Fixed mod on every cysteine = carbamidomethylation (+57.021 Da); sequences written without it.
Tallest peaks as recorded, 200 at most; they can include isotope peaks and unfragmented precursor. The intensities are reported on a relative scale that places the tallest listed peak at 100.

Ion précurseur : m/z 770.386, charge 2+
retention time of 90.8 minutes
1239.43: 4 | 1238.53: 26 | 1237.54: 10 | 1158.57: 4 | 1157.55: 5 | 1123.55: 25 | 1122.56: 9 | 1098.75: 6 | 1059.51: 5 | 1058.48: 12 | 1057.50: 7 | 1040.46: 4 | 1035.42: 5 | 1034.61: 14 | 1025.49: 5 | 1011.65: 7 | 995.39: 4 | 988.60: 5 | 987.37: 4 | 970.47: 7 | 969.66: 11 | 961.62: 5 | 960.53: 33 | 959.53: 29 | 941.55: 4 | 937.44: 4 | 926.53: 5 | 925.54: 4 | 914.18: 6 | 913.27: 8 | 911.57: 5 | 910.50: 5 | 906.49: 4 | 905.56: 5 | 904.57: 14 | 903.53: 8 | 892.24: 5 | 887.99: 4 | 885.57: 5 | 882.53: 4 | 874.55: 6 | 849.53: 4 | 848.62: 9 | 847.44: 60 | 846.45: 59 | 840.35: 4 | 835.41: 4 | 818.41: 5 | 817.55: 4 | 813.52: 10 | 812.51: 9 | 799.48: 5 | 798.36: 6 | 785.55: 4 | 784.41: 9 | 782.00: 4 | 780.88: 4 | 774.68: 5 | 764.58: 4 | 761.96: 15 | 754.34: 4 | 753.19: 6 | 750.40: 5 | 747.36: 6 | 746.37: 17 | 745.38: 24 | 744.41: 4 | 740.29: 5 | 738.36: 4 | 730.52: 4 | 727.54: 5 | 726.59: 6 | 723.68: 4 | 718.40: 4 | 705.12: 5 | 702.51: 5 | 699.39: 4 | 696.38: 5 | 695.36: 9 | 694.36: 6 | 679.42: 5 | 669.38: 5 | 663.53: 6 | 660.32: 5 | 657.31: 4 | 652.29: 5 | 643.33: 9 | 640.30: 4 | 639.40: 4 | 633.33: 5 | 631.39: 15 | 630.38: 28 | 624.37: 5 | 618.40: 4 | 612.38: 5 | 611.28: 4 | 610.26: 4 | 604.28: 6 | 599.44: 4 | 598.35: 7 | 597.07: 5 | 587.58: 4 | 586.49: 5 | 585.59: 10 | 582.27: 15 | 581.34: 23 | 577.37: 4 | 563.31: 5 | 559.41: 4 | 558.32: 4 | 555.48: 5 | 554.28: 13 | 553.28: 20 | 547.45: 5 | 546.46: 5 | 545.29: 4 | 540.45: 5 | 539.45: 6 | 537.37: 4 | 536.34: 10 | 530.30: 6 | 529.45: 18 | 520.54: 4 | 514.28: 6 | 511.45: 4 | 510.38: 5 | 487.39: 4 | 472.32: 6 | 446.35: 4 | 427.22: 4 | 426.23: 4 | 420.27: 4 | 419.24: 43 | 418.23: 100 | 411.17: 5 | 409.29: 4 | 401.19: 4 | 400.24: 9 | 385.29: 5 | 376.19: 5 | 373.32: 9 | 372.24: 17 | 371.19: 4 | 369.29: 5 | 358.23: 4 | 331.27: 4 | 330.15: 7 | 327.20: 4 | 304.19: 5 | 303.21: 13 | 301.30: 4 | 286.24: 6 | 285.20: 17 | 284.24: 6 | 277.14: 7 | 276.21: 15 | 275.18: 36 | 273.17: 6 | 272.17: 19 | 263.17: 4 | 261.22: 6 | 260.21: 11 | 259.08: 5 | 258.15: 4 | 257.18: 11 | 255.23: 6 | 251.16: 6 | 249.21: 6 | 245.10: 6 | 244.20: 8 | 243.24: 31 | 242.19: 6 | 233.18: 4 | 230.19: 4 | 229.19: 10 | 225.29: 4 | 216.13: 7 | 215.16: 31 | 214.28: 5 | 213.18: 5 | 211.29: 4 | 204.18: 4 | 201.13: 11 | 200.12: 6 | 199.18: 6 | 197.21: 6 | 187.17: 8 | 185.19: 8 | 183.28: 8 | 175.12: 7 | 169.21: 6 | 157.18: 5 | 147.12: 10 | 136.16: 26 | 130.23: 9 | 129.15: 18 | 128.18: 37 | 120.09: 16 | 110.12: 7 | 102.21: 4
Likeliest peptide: [+42.0106]-LFDYLTDTGSLPR (80%)
Assigned peaks: 175.12 (y1); 272.17 (y2); 385.29 (y3); 472.32 (y4); 529.45 (y5); 630.38 (y6); 745.38 (y7); 846.45 (y8); 959.53 (y9); 1122.56 (y10); 1237.54 (y11); 303.21 (b2); 418.23 (b3); 581.34 (b4); 694.36 (b5); 910.50 (b7); 612.38 (y6-H2O); 941.55 (y9-H2O); 285.20 (b2-H2O); 400.24 (b3-H2O); 563.31 (b4-H2O); 128.18 (a1); 275.18 (a2); 553.28 (a4); 120.09 (Imm-F); 136.16 (Imm-Y); 530.30 (y5 isotope); 631.39 (y6 isotope)

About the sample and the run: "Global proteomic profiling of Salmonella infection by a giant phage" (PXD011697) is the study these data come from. Sample details: organism: Salmonella enterica serovar Typhimurium; material: cells; medium: M9CA medium with glucose. The proteins underwent trypsin digestion. Run on Orbitrap Fusion Lumos. The fragment scans are low resolution (about ±0.5 m/z).